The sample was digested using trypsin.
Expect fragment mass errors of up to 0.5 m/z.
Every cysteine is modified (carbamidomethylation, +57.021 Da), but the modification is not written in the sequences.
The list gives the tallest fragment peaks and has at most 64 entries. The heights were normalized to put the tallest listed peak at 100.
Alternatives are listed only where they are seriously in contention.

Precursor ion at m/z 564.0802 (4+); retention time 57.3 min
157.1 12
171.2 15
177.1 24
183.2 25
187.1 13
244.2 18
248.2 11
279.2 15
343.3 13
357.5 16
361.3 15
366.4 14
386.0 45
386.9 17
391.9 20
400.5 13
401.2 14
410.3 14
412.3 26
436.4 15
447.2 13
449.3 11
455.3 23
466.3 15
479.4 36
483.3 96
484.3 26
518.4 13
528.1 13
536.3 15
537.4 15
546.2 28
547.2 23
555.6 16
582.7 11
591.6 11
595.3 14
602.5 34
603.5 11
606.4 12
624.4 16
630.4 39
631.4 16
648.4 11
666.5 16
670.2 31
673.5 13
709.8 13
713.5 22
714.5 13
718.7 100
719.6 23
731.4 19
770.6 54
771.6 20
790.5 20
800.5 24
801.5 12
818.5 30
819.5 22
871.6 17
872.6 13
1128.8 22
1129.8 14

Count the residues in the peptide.
Residue count: 22.

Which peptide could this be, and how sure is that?
RSPAAFTSPPIGTVTPALKLTK (0.99)

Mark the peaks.
mz,ion
171.2,b3^2
244.2,b2
248.2,y2
343.3,y3-H2O
361.3,y3
366.4,b7^2
386.0,y7^2
412.3,b4
436.4,y8^2
455.3,a5
466.3,b5-NH3
479.4,y14^3
483.3,b5
484.3,b5 13C
602.5,y5
603.5,y5 13C
630.4,b6
631.4,b6 13C
670.2,y13^2
673.5,y6
713.5,b7-H2O
714.5,b7-H2O 13C
718.7,y14^2
731.4,b7
770.6,y7
771.6,y7 13C
790.5,a8
800.5,b8-H2O
801.5,b8-H2O 13C
818.5,b8
871.6,y8
1128.8,y11
1129.8,y11 13C

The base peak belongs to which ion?
m/z 718.7 represents y14^2, namely the last 14 residues (PPIGTVTPALKLTK), charge 2+.

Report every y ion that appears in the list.
y2, y3, y5, y6, y7, y8, y11, y13 and y14.

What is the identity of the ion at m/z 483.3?
m/z 483.3 is due to b5, that is, the first 5 residues (RSPAA), charge 1+.